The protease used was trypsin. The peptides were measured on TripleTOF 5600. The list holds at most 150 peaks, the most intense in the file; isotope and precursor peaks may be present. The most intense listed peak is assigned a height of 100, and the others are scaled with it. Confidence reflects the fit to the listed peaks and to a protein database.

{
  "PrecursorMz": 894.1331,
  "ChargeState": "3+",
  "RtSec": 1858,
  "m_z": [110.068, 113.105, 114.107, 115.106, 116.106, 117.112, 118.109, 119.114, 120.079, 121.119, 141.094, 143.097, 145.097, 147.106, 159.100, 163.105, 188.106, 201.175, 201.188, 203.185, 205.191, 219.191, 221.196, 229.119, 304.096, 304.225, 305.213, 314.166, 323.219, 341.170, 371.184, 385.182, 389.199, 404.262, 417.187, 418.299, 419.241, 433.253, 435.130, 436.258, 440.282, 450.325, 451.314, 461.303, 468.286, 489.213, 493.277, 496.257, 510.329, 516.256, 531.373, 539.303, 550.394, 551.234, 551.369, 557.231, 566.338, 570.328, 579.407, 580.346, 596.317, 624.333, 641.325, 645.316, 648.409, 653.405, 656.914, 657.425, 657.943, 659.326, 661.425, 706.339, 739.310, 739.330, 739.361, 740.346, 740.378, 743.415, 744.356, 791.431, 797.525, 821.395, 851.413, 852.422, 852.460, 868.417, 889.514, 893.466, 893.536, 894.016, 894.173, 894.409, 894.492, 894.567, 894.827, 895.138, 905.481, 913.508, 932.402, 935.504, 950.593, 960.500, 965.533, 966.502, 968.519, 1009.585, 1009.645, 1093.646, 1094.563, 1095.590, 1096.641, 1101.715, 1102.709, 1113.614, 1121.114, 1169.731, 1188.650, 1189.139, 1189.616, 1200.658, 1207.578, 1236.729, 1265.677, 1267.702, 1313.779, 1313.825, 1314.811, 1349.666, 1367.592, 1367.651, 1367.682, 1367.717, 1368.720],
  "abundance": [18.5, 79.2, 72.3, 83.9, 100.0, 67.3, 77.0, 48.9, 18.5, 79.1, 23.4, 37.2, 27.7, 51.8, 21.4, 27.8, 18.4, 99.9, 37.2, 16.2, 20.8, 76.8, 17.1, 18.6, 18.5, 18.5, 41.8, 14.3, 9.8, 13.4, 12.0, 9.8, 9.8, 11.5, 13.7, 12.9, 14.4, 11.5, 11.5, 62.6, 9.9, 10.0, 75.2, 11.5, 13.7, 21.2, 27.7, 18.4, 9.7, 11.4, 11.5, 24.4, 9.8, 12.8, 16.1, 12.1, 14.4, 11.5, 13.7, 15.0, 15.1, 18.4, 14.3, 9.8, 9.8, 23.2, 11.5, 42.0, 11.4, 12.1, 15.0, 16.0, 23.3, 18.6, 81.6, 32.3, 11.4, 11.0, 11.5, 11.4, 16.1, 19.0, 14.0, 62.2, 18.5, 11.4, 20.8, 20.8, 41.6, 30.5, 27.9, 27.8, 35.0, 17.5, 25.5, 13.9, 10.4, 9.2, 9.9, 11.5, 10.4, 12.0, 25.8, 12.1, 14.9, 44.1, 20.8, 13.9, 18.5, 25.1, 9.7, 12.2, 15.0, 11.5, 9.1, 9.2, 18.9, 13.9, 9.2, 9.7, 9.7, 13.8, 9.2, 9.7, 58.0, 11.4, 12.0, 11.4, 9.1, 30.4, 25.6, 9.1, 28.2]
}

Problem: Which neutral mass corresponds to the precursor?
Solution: Neutral mass: 2679.377 Da; formula: (m/z − 1.00728) × 3.

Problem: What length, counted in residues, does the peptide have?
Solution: 16 residues long.

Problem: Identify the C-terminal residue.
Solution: Lysine (K).

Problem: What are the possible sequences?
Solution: (itraq8)-MGMDIIETGDPDAFK(itraq8)K(itraq8) [confident, 99%]

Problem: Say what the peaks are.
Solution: 116.106 -> reporter; 115.106 -> reporter; 113.105 -> reporter; 121.119 -> reporter; 118.109 -> reporter; 451.314 -> y1; 114.107 -> reporter; 117.112 -> reporter; 436.258 -> b1; 852.422 -> b5; 119.114 -> reporter; 305.213 -> intact tag; 1367.651 -> b10; 493.277 -> b2; 739.330 -> b4; 1094.563 -> b7; 551.369 -> y4 2+; 596.317 -> a3; 1102.709 -> y4 isotope; 1101.715 -> y4; 1313.825 -> y6; 1349.666 -> b10-H2O; 743.415 -> y8 2+; 648.409 -> y6-H2O 2+

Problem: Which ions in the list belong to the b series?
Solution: b1, b2, b4, b5, b7 and b10.

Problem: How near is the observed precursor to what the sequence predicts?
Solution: The m/z should be 894.1533 in theory, so the error is -22.6 ppm.

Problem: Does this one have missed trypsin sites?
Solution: Number missed: 1, directly after K15.

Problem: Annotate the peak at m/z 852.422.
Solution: At m/z 852.422 the ion is b5, which denotes the first 5 residues (MGMDI), charge 1+.